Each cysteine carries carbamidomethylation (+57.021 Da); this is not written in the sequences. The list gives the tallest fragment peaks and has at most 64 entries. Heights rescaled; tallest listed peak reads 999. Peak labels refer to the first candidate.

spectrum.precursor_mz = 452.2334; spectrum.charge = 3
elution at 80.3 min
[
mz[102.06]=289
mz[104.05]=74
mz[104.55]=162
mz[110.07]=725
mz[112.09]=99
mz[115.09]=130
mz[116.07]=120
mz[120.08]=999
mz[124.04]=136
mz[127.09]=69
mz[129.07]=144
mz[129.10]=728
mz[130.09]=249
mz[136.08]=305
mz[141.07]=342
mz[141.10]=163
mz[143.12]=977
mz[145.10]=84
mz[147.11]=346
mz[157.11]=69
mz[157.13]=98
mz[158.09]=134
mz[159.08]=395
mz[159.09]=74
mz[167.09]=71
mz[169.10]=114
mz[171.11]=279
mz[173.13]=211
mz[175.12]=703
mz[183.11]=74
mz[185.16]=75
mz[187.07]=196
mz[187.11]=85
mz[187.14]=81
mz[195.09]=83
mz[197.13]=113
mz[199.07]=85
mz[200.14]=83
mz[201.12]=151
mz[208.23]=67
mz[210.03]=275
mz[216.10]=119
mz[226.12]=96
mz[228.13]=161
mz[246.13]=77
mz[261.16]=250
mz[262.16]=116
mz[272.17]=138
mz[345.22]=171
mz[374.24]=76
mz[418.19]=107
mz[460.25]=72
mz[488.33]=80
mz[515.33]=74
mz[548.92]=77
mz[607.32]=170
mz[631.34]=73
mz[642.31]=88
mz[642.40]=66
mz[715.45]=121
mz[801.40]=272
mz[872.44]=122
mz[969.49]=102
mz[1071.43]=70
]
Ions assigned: 120.08 is immonium F, 143.12 is a2, 110.07 is immonium H, 175.12 is y1, 171.11 is b2, 801.40 is y7, 345.22 is y3, 607.32 is y5, 158.09 is y1-NH3, 872.44 is y8, 969.49 is y9, 112.09 is immonium R-NH3, 226.12 is PAG internal, 460.25 is y4, 157.11 is y1-H2O
Best candidate: AVTNPAGHFDAVR
Assignment confidence: 99%
Mods: none
Molecular formula: C59H91N19O18
Calculated monoisotopic mass: 1353.6789 Da
Mass error: -0.4 ppm
Intensity explained: 40%
Cleavages seen: 8 of 12
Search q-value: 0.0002
From protein: ABC transporter, substrate-binding protein, family 7 (L490_2247, A0ABR4RF16)
Residues: 68-80
Order taken from the database: A1-V2, T3-N4, G7-H8, A11-V12

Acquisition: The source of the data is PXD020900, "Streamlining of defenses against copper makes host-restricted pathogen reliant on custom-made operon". The specimen is from Bordetella bronchiseptica. Sample details: material: cells; medium: Stainer-Scholte medium. Peptides were generated by digestion with trypsin. Run on Q Exactive.